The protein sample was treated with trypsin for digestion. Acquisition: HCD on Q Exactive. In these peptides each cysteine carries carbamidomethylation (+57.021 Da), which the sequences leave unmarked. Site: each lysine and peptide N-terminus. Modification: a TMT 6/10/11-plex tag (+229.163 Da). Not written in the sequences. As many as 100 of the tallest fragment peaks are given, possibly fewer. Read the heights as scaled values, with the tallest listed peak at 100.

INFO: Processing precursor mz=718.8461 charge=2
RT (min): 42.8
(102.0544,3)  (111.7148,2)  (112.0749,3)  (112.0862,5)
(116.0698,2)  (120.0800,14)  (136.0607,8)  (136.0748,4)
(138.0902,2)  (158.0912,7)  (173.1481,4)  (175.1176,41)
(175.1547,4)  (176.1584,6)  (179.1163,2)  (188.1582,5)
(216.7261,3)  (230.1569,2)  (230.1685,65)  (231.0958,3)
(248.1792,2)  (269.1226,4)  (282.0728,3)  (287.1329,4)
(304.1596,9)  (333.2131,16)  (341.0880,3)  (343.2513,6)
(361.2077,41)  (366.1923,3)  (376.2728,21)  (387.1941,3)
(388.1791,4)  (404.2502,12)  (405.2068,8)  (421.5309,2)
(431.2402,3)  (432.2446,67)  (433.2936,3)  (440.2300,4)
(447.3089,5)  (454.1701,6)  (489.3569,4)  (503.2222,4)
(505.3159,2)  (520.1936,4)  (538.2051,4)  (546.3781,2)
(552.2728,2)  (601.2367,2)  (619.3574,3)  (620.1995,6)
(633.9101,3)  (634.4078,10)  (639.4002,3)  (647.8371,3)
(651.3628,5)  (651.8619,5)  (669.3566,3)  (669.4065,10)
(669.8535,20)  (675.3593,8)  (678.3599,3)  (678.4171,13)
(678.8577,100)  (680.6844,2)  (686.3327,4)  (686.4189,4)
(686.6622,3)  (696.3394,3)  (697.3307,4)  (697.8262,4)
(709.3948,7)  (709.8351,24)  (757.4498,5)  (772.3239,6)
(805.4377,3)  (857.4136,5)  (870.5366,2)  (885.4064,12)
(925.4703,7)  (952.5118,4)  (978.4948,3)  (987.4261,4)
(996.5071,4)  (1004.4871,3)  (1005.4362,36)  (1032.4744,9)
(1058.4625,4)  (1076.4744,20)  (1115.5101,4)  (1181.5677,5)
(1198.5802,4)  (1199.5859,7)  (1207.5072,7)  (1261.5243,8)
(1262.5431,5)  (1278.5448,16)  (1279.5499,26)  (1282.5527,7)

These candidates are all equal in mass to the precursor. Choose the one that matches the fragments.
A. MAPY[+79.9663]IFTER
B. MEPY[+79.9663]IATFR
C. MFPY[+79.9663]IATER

A. Matched b and y ions by option: 12 for A, 4 for B and 6 for C.

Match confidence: 99%
Annotation: {"y1": 175.12, "y2": 304.16, "y3": 405.21, "y4": 552.27, "y7": 1005.44, "y7++": 503.22, "y8": 1076.47, "b1": 361.21, "b2": 432.24, "b4": 772.32, "b5": 885.41, "b6": 1032.47, "y1-NH3": 158.09, "y2-NH3": 287.13, "y3-H2O": 387.19, "y3-NH3": 388.18, "y7-H2O": 987.43, "y8-H2O": 1058.46, "b7-H2O": 1115.51, "a1": 333.21, "a2": 404.25, "a5": 857.41, "a6": 1004.49, "parent-H3PO4++": 669.85, "parent-H2O++": 709.84, "int TE": 231.10, "int PY[+79.9663]": 341.09, "int PY[+79.9663]I": 454.17, "int PY[+79.9663]IF": 601.24, "E immonium": 102.05, "R-NH3 immonium": 112.09, "F immonium": 120.08, "Y immonium": 136.07, "tag ion": 230.17}